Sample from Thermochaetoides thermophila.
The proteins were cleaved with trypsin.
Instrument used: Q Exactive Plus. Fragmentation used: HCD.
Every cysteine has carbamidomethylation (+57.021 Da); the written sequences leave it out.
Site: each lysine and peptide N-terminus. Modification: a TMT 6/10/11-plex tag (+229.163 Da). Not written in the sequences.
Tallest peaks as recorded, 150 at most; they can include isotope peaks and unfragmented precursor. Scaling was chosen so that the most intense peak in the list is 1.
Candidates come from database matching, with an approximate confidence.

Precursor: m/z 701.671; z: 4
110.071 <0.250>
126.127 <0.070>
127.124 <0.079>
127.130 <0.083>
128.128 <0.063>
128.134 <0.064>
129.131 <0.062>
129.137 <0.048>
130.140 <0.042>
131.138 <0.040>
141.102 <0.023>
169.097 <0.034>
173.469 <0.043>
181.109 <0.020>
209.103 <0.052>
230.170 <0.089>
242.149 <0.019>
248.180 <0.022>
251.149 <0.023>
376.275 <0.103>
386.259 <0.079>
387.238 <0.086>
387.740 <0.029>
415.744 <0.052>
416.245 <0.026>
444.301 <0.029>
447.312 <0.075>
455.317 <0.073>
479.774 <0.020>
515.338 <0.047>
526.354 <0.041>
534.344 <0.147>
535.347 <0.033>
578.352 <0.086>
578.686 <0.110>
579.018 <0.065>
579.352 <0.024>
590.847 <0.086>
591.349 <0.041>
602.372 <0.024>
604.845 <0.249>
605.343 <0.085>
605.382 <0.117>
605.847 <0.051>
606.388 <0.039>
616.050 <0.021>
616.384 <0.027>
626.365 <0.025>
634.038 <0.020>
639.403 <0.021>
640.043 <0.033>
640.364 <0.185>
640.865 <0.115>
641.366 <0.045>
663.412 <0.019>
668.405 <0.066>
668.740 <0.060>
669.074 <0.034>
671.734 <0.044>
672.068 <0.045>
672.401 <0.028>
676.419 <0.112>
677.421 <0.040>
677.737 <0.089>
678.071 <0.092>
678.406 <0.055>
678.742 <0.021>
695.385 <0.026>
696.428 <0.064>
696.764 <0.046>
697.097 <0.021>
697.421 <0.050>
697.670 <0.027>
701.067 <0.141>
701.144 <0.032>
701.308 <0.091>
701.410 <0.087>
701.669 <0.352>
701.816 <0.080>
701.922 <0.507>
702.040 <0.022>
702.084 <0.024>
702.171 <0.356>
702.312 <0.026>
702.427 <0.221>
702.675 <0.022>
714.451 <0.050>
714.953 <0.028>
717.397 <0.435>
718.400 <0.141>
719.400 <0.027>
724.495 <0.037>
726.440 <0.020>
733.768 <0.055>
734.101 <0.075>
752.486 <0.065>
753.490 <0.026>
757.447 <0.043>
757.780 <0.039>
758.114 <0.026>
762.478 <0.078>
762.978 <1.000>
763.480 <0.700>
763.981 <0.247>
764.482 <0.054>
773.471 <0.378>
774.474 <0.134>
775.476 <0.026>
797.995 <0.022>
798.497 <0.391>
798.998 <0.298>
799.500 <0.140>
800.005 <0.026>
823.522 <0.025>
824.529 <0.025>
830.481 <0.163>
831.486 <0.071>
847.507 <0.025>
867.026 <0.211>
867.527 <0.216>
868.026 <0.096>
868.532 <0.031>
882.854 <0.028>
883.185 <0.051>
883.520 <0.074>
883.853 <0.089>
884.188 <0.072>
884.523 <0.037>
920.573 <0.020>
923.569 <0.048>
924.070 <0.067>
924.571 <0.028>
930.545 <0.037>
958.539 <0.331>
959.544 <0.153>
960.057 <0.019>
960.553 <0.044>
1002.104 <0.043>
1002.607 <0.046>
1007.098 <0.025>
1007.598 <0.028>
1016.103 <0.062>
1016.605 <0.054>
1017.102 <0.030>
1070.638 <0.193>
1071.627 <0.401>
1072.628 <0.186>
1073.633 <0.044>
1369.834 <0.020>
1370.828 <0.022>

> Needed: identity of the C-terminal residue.
Lysine [K].

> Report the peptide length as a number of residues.
Number of residues: 21.

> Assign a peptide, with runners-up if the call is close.
TIASDLQLHAPKPSLPAASAK [confident, 99%]

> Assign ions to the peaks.
376.28: y1
447.31: y2
534.34: y3
605.38: y4
676.42: y5
773.47: y6
387.24: y6(2+)
1070.64: y9
714.45: y10(2+)
762.98: y11(2+)
798.50: y12(2+)
867.03: y13(2+)
578.35: y13(3+)
923.57: y14(2+)
616.05: y14(3+)
696.43: y16(3+)
590.85: y19(4+)
444.30: b2
515.34: b3
602.37: b4
717.40: b5
830.48: b6
958.54: b7
1071.63: b8
604.85: b9(2+)
640.36: b10(2+)
578.69: b12(3+)
640.04: b14(3+)
1016.10: b15(2+)
677.74: b15(3+)
733.77: b17(3+)
757.45: b18(3+)
1007.10: b15-H2O(2+)
930.55: a7
697.42: p-NH3(4+)
701.67: p(4+)
141.10: internal AP-CO
169.10: internal AP
181.11: internal HA-CO
209.10: internal HA
242.15: internal LQ
251.15: internal LH
455.32: internal PK
526.35: internal APK
639.40: internal PKPS
663.41: internal HAPK
752.49: internal PKPSL
110.07: immonium H
230.17: intact tag
126.13: reporter ion
127.12: reporter ion
127.13: reporter ion
128.13: reporter ion
128.13: reporter ion
129.13: reporter ion
129.14: reporter ion
130.14: reporter ion
131.14: reporter ion
387.74: y6(2+) iso1
535.35: y3 iso1
579.02: b12(3+) iso1
579.35: b12(3+) iso2
605.34: b9(2+) iso1
605.85: b9(2+) iso2
606.39: y4 iso1
616.38: y14(3+) iso1
640.87: b10(2+) iso1
641.37: b10(2+) iso2
677.42: y5 iso1
678.07: b15(3+) iso1
678.41: b15(3+) iso2
678.74: b15(3+) iso3
696.76: y16(3+) iso1
697.10: y16(3+) iso2
697.67: p-NH3(4+) iso1
701.92: p(4+) iso1
702.17: p(4+) iso2
702.43: p(4+) iso3
714.95: y10(2+) iso1
718.40: b5 iso1
719.40: b5 iso2
734.10: b17(3+) iso1
753.49: internal PKPSL iso1
757.78: b18(3+) iso1
758.11: b18(3+) iso2
763.48: y11(2+) iso1
763.98: y11(2+) iso2
764.48: y11(2+) iso3
774.47: y6 iso1
775.48: y6 iso2
799.00: y12(2+) iso1
799.50: y12(2+) iso2
800.01: y12(2+) iso3
831.49: b6 iso1
867.53: y13(2+) iso1
868.03: y13(2+) iso2
868.53: y13(2+) iso3
924.07: y14(2+) iso1
924.57: y14(2+) iso2
959.54: b7 iso1
960.55: b7 iso2
1007.60: b15-H2O(2+) iso1
1016.61: b15(2+) iso1
1017.10: b15(2+) iso2
1072.63: b8 iso1
1073.63: b8 iso2